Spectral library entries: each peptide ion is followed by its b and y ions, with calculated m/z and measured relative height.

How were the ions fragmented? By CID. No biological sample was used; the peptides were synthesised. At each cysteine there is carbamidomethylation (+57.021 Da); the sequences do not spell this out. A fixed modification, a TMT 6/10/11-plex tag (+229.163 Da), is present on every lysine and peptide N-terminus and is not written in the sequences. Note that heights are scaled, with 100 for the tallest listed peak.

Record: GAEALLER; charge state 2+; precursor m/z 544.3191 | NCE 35
m/z=175.119, rel_int=42, ann=y1
m/z=287.192, rel_int=16, ann=b1
m/z=301.187, rel_int=1, ann=y5^2
m/z=304.162, rel_int=3, ann=y2
m/z=358.229, rel_int=12, ann=b2
m/z=365.708, rel_int=1, ann=y6^2
m/z=401.227, rel_int=7, ann=y7^2
m/z=417.246, rel_int=6, ann=y3
m/z=487.271, rel_int=63, ann=b3
m/z=558.308, rel_int=41, ann=b4
m/z=601.367, rel_int=60, ann=y5
m/z=671.393, rel_int=100, ann=b5
m/z=730.409, rel_int=18, ann=y6
m/z=784.477, rel_int=66, ann=b6
m/z=801.446, rel_int=8, ann=y7
m/z=913.519, rel_int=86, ann=b7

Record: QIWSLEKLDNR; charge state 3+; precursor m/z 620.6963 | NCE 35
m/z=289.162, rel_int=20, ann=y2
m/z=358.229, rel_int=4, ann=b1
m/z=437.769, rel_int=2, ann=y5^2
m/z=471.313, rel_int=4, ann=b2
m/z=602.348, rel_int=1, ann=y8^2
m/z=657.392, rel_int=2, ann=b3
m/z=672.408, rel_int=5, ann=b7^2
m/z=695.388, rel_int=3, ann=y9^2
m/z=728.950, rel_int=4, ann=b8^2
m/z=744.424, rel_int=1, ann=b4
m/z=751.930, rel_int=5, ann=y10^2
m/z=786.464, rel_int=100, ann=b9^2
m/z=843.485, rel_int=5, ann=b10^2
m/z=857.508, rel_int=1, ann=b5
m/z=986.551, rel_int=3, ann=b6

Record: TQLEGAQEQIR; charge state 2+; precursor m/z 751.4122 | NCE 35
m/z=288.203, rel_int=3, ann=y2
m/z=331.218, rel_int=17, ann=b1
m/z=416.262, rel_int=24, ann=y3
m/z=459.276, rel_int=38, ann=b2
m/z=545.304, rel_int=10, ann=y4
m/z=572.361, rel_int=31, ann=b3
m/z=586.307, rel_int=2, ann=y10^2
m/z=673.363, rel_int=24, ann=y5
m/z=701.403, rel_int=85, ann=b4
m/z=744.400, rel_int=7, ann=y6
m/z=758.425, rel_int=20, ann=b5
m/z=801.421, rel_int=100, ann=y7
m/z=829.462, rel_int=34, ann=b6
m/z=930.464, rel_int=48, ann=y8
m/z=957.520, rel_int=34, ann=b7
m/z=1043.548, rel_int=36, ann=y9
m/z=1086.563, rel_int=40, ann=b8
m/z=1171.607, rel_int=28, ann=y10
m/z=1214.621, rel_int=26, ann=b9
m/z=1327.706, rel_int=21, ann=b10

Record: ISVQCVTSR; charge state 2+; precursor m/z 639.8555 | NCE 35
m/z=231.637, rel_int=5, ann=y4^2
m/z=262.151, rel_int=3, ann=y2
m/z=343.254, rel_int=42, ann=b1
m/z=363.199, rel_int=11, ann=y3
m/z=430.286, rel_int=21, ann=b2
m/z=462.267, rel_int=6, ann=y4
m/z=529.355, rel_int=22, ann=b3
m/z=622.298, rel_int=16, ann=y5
m/z=657.413, rel_int=24, ann=b4
m/z=750.356, rel_int=21, ann=y6
m/z=817.444, rel_int=23, ann=b5
m/z=849.425, rel_int=15, ann=y7
m/z=916.512, rel_int=29, ann=b6
m/z=936.457, rel_int=100, ann=y8
m/z=1017.560, rel_int=18, ann=b7
m/z=1104.592, rel_int=12, ann=b8

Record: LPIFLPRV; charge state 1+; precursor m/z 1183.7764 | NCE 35
m/z=343.254, rel_int=9, ann=b1
m/z=371.240, rel_int=3, ann=y3
m/z=440.307, rel_int=4, ann=b2
m/z=484.324, rel_int=3, ann=y4
m/z=553.391, rel_int=23, ann=b3
m/z=631.393, rel_int=5, ann=y5
m/z=700.460, rel_int=84, ann=b4
m/z=813.544, rel_int=100, ann=b5
m/z=841.529, rel_int=17, ann=y7
m/z=910.596, rel_int=2, ann=b6
m/z=1066.698, rel_int=32, ann=b7